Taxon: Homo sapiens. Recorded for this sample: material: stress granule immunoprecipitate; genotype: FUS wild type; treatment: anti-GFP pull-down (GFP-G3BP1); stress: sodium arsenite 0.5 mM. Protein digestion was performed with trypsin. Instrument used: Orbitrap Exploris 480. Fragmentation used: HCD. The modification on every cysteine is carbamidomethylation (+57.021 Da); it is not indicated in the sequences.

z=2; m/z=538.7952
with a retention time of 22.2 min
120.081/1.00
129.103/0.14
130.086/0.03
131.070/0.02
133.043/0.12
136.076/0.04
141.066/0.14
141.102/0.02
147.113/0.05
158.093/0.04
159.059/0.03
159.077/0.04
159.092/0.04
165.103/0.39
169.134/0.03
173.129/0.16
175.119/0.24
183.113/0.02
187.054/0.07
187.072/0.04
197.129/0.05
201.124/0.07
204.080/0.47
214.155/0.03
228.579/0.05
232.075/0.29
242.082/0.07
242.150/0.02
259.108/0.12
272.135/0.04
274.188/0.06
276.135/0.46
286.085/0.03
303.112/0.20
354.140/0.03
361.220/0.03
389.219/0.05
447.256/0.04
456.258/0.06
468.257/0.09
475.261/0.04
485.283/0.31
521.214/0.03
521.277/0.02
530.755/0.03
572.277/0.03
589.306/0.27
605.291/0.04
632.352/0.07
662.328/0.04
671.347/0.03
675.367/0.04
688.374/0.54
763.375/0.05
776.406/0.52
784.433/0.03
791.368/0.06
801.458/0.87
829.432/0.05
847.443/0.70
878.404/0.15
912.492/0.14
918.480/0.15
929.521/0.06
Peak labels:
m/z 175.119: y_1
m/z 274.188: y_2
m/z 361.220: y_3
m/z 475.261: y_4
m/z 589.306: y_5
m/z 688.374: y_6
m/z 801.458: y_7
m/z 929.521: y_8
m/z 276.135: b_2
m/z 389.219: b_3
m/z 158.093: y_1-NH3
m/z 572.277: y_5-NH3
m/z 671.347: y_6-NH3
m/z 784.433: y_7-NH3
m/z 912.492: y_8-NH3
m/z 456.258: y_8-H2O++
m/z 259.108: b_2-NH3
m/z 214.155: int(QI-CO)
m/z 242.150: int(QI)
m/z 120.081: immonium F
Peptide matches:
  FQIVNNSVR	very strong, 99%
Monoisotopic mass: 1075.5774 Da
Error: -1.5 ppm
Intensity explained: 45%
Taxon: Homo sapiens
Order not shown by the fragments: none